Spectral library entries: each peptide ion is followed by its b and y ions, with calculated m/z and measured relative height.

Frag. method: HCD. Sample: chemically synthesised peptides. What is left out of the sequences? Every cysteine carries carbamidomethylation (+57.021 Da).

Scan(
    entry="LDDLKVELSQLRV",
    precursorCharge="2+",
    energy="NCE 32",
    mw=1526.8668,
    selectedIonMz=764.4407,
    peaks=[(229.118, 12, "b2"), (274.187, 5, "y2"), (344.145, 97, "b3"), (387.271, 4, "y3"), (457.229, 13, "b4"), (515.330, 6, "y4"), (536.330, 23, "y9(2+)"), (571.309, 3, "b10(2+)"), (585.324, 7, "b5"), (592.872, 12, "y10(2+)"), (602.362, 24, "y5"), (650.385, 11, "y11(2+)"), (684.393, 18, "b6"), (705.901, 4, "b12(2+)"), (707.899, 7, "y12(2+)"), (715.446, 30, "y6"), (813.435, 5, "b7"), (844.489, 83, "y7"), (926.519, 5, "b8"), (943.557, 100, "y8"), (1013.551, 2, "b9"), (1071.652, 35, "y9"), (1184.736, 3, "y10"), (1299.763, 3, "y11"), (1414.790, 1, "y12")]
)

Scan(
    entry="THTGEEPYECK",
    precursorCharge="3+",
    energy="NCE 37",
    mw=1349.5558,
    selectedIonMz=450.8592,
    peaks=[(147.113, 23, "y1"), (239.114, 100, "b2"), (307.143, 89, "y2"), (340.162, 20, "b3"), (348.655, 26, "y5(2+)"), (397.183, 15, "b4"), (436.186, 32, "y3"), (526.226, 34, "b5"), (599.249, 55, "y4"), (655.268, 22, "b6"), (696.302, 27, "y5")]
)

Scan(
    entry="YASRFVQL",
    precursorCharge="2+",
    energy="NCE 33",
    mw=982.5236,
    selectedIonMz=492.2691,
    peaks=[(132.102, 39, "y1"), (235.108, 28, "b2"), (239.624, 1, "b4(2+)"), (260.160, 11, "y2"), (313.158, 5, "b5(2+)"), (362.692, 2, "b6(2+)"), (426.722, 2, "b7(2+)"), (478.241, 26, "b4"), (625.309, 46, "b5"), (662.398, 7, "y5"), (724.378, 98, "b6"), (749.430, 100, "y6"), (820.468, 73, "y7"), (852.436, 46, "b7")]
)

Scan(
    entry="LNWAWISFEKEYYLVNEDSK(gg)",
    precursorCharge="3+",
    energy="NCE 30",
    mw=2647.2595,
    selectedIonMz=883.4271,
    peaks=[(228.134, 88, "b2"), (261.156, 67, "y1"), (348.188, 82, "y2"), (414.214, 48, "b3"), (463.215, 35, "y3"), (485.251, 26, "b4"), (592.257, 26, "y4"), (671.330, 21, "b5"), (702.851, 3, "b11(2+)"), (706.300, 100, "y5"), (784.383, 14, "b12(2+)"), (805.369, 55, "y6"), (889.418, 5, "y13(2+)"), (918.453, 38, "y7"), (932.934, 24, "y14(2+)"), (989.476, 17, "y15(2+)"), (1081.516, 30, "y8"), (1082.515, 37, "y16(2+)"), (1118.034, 22, "y17(2+)"), (1211.073, 14, "y18(2+)"), (1244.579, 15, "y9"), (1373.622, 6, "y10"), (1404.695, 9, "b11"), (1501.717, 6, "y11"), (1567.758, 6, "b12"), (1630.760, 4, "y12"), (1864.860, 6, "y14")]
)

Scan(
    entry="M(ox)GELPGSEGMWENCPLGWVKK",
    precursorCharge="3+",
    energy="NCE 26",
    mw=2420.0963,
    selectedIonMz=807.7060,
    peaks=[(147.113, 3, "y1"), (205.064, 18, "b2"), (275.208, 3, "y2"), (334.107, 28, "b3"), (374.276, 2, "y3"), (447.191, 10, "b4"), (544.244, 4, "b5"), (551.297, 1, "y9(2+)"), (617.377, 2, "y5"), (708.858, 2, "y11(2+)"), (802.889, 2, "y13(2+)"), (827.514, 5, "y7"), (910.927, 3, "y15(2+)"), (939.437, 6, "y16(2+)"), (987.544, 1, "y8"), (987.964, 100, "y17(2+)"), (1005.402, 2, "b10"), (1044.506, 23, "y18(2+)"), (1101.587, 3, "y9"), (1109.027, 4, "y19(2+)"), (1137.538, 5, "y20(2+)"), (1230.630, 2, "y10"), (1416.709, 1, "y11"), (1547.750, 1, "y12"), (1604.771, 1, "y13")]
)

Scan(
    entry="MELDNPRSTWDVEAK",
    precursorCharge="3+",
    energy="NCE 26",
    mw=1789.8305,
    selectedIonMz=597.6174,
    peaks=[(147.113, 2, "y1"), (218.150, 7, "y2"), (261.090, 27, "b2"), (347.193, 1, "y3"), (374.174, 2, "b3"), (446.261, 4, "y4"), (561.288, 1, "y5"), (594.804, 8, "y10(2+)"), (651.826, 12, "y11(2+)"), (673.296, 1, "b11(2+)"), (709.339, 24, "y12(2+)"), (765.881, 100, "y13(2+)"), (830.402, 60, "y14(2+)")]
)

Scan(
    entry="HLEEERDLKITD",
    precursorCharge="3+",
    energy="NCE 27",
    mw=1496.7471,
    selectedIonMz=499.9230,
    peaks=[(134.045, 29, "y1"), (235.092, 79, "y2"), (251.150, 42, "b2"), (348.177, 5, "y3"), (380.193, 5, "b3"), (430.745, 5, "y7(2+)"), (455.207, 25, "b7(2+)"), (495.267, 71, "y8(2+)"), (509.235, 29, "b4"), (511.749, 6, "b8(2+)"), (559.788, 5, "y9(2+)"), (575.796, 100, "b9(2+)"), (624.309, 58, "y10(2+)"), (632.338, 66, "b10(2+)"), (680.851, 61, "y11(2+)"), (682.862, 6, "b11(2+)")]
)

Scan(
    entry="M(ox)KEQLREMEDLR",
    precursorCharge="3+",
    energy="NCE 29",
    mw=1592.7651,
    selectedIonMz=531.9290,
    peaks=[(175.119, 3, "y1"), (276.138, 4, "b2"), (288.203, 72, "y2"), (403.230, 1, "y3"), (405.180, 2, "b3"), (466.237, 1, "b7(2+)"), (474.732, 3, "y7(2+)"), (531.274, 6, "y8(2+)"), (532.273, 100, "y4"), (595.303, 15, "y9(2+)"), (596.278, 2, "b9(2+)"), (653.792, 69, "b10(2+)"), (659.825, 55, "y10(2+)"), (663.313, 2, "y5"), (710.334, 1, "b11(2+)"), (723.872, 13, "y11(2+)"), (792.356, 2, "y6")]
)